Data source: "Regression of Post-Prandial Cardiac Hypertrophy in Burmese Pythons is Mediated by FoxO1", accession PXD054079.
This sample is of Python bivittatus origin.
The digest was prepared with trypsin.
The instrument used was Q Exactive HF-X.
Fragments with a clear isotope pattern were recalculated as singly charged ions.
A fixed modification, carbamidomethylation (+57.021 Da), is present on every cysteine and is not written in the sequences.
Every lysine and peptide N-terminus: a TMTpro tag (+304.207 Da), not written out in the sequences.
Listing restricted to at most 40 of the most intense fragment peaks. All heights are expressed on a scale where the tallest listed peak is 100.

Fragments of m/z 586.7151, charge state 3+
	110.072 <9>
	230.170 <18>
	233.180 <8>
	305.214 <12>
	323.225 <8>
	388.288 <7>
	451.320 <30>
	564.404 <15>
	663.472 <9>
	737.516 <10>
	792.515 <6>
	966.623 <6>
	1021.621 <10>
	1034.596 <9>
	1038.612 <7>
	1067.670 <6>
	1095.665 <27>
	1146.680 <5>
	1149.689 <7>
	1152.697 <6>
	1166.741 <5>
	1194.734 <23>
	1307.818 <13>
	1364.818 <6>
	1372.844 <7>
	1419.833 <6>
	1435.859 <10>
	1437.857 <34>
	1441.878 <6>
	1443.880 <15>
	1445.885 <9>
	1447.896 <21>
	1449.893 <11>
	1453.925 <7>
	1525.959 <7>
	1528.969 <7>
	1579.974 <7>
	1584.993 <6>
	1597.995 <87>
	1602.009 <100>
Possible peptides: {"KTQEVIK": 0.99}
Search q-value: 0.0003
Source protein: Early endosome antigen 1 (EEA1, A0A9F5MV58)
Position in protein: 1254-1260
Species: Python bivittatus
Peak labels: tag ion (305.214) | y1+ (451.320) | y2+ (564.404) | y3+ (663.472) | b1+ (737.516) | y4+ (792.515) | b3+ (966.623) | y6+ (1021.621) | a4+ (1067.670) | b4+ (1095.665) | a5+ (1166.741) | b5+ (1194.734) | b6+ (1307.818)